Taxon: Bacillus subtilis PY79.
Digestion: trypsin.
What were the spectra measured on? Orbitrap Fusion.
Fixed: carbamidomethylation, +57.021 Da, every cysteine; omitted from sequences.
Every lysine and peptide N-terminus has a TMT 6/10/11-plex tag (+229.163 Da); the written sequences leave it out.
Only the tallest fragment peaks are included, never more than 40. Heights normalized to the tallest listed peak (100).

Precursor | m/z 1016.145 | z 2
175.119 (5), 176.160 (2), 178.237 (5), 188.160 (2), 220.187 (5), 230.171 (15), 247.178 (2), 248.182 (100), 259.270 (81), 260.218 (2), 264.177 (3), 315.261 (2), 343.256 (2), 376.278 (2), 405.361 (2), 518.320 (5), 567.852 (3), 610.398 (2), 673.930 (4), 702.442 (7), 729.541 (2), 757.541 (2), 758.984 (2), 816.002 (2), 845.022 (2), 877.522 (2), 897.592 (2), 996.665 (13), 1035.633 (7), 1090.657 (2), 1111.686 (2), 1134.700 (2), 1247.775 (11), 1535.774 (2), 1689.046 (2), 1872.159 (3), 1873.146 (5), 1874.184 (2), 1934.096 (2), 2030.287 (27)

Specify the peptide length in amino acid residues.
Peptide length = 14 residues.

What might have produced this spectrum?
  LGKYDVLVGINLLR, 99%

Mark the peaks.
* 230.17 = intact tag
* 996.67 = y9
* 1247.78 = b7
* 702.44 = b9(2+)
* 1035.63 = b5
* 175.12 = y1
* 673.93 = b8(2+)
* 343.26 = b1
* 1689.05 = y13
* 816.00 = b11(2+)
* 897.59 = y8
* 315.26 = a1
* 729.54 = a3
* 757.54 = b3
* 1111.69 = y10
* 845.02 = y13(2+)
* 758.98 = b10(2+)
* 1134.70 = b6

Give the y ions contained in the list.
y1, y8, y9, y10 and y13.

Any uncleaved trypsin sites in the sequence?
1, C-terminal to K3.

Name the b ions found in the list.
b1, b3, b5, b6, b7, b8, b9, b10 and b11.

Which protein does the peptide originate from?
UvrABC system protein B (uvrB, P37954), residues 493 to 506.